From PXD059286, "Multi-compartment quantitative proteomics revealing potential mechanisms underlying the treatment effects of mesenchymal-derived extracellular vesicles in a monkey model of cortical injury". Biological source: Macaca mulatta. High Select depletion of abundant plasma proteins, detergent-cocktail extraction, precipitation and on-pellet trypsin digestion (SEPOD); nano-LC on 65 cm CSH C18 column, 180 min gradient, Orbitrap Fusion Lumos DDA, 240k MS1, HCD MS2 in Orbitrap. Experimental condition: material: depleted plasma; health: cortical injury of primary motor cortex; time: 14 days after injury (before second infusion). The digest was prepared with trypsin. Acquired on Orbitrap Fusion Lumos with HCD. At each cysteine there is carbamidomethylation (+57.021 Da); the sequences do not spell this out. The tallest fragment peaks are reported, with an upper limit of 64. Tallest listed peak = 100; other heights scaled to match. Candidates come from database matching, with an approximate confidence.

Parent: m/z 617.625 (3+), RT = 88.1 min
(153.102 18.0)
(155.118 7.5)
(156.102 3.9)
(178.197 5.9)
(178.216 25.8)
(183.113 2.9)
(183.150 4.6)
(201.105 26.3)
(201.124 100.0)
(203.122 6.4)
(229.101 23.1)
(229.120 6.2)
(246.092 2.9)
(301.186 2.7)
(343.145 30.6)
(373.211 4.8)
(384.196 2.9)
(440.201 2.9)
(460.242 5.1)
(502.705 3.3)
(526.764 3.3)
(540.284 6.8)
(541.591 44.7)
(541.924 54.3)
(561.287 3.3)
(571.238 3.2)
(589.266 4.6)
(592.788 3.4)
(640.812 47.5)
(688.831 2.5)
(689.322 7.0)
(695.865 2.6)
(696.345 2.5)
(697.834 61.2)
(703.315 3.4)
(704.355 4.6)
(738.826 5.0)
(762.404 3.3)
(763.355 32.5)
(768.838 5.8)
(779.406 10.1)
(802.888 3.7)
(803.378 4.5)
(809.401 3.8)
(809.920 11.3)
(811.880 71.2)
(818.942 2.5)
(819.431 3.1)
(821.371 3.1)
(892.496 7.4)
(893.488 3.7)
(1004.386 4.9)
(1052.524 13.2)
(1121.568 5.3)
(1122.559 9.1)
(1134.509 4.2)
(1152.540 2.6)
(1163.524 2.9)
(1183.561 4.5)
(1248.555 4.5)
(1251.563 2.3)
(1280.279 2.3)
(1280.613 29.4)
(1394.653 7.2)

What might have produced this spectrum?
DIPMNPMCIYRSPEK
How sure: 99%

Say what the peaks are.
373.21  y3
460.24  y4
779.41  y6
892.50  y7
1052.52  y8
526.76  y8²⁺
1183.56  y9
1280.61  y10
640.81  y10²⁺
1394.65  y11
697.83  y11²⁺
763.36  y12²⁺
811.88  y13²⁺
541.59  y13³⁺
229.12  b2
688.83  y11-H2O²⁺
689.32  y11-NH3²⁺
803.38  y13-NH3²⁺
201.12  a2
201.11  int. PM-CO
229.10  int. PM
246.09  int. MN
343.15  int. PMN
440.20  int. PMNP
571.24  int. PMNPM
541.92  y13³⁺ iso1